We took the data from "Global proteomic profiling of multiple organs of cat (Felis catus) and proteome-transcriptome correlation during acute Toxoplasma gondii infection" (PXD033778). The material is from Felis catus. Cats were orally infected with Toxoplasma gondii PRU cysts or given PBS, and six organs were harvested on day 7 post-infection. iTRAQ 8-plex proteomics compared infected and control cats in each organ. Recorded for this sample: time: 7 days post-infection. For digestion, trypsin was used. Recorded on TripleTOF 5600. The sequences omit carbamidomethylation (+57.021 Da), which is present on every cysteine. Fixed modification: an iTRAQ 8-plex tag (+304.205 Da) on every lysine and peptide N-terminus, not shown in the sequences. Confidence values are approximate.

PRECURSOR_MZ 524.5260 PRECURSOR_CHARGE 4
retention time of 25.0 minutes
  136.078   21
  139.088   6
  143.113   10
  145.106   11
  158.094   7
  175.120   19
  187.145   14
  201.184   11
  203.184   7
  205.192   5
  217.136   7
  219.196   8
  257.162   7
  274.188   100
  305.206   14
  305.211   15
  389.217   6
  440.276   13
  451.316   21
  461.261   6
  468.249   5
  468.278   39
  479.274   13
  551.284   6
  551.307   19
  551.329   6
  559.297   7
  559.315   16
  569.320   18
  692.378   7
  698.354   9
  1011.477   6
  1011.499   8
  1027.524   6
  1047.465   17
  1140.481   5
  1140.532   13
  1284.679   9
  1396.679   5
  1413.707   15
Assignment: YTLETRPNQEGIDVR (prob. 99%)
Mods: only the fixed ones; Chemical formula: C83[13C]7H147N26[15N]O30; Error: -12.6 ppm; Explained intensity: 57%; Bond coverage: 9 of 14; Source protein: Insulin degrading enzyme (IDE, A0ABI7XGX2); Position in protein: 424-438
Fragment assignments: imm Y 136.078 | y1-NH3 158.094 | y1 175.120 | y2-NH3 257.162 | y2 274.188 | y3 389.217 | a1 440.276 | b1 468.278 | b2-H2O 551.307 | y5 559.315 | b2 569.320 | y12-H2O++ 698.354 | y9 1027.524 | y11 1284.679 | y12-NH3 1396.679 | y12 1413.707